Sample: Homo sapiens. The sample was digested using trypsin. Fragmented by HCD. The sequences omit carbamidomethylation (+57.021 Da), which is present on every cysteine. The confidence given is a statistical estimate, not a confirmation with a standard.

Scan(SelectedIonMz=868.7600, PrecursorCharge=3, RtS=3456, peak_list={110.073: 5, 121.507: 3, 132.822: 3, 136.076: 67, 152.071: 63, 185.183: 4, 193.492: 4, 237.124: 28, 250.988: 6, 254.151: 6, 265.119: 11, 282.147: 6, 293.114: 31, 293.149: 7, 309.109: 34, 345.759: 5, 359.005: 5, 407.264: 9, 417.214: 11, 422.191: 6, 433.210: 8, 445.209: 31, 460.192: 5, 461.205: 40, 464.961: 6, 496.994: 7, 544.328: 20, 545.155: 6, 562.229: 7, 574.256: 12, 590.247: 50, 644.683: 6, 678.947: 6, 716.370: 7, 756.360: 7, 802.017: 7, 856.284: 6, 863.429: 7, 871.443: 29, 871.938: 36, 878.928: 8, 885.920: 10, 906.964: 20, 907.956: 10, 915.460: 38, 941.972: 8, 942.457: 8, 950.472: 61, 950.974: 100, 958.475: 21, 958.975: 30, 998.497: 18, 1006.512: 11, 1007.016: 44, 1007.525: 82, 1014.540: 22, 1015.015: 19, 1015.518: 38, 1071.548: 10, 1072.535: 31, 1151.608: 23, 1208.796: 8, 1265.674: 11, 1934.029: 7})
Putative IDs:
- Q[+0.9840]GLYELSASNFELHVAQGDHFIK: 0.85
- QGLYELSASNFELHVAQGDHFIK picked at isotope +1: 0.05
Deamidation and a 13C precursor both add about 1 Da.
Modified residues: deamidation on Q1; Formula: C118H174N30O37; Calculated monoisotopic mass: 2603.2656 Da; Precursor mass error: -2.9 ppm; Explained intensity: 52%; Protein match: Thioredoxin domain-containing protein 5 (TXNDC5, Q8NBS9); Observed mass: 2603.258 Da
Annotation, taking the likeliest candidate:
m/z 950.974: y17(2+) M+1
m/z 1007.525: y18(2+) M+1
m/z 136.076: immonium Y
m/z 950.472: y17(2+)
m/z 1007.016: y18(2+)
m/z 915.460: y8
m/z 871.938: b16-18(2+)
m/z 445.209: b4-18
m/z 871.443: y15(2+)
m/z 1151.608: y10
m/z 1014.540: y9
m/z 906.964: y16(2+)
m/z 544.328: y4
m/z 998.497: y18-17(2+)
m/z 574.256: b5-18
m/z 1071.548: y19(2+)
m/z 407.264: y3
m/z 941.972: y17-17(2+)
m/z 716.370: y6
m/z 863.429: b8
m/z 282.147: b3-18
m/z 110.073: immonium H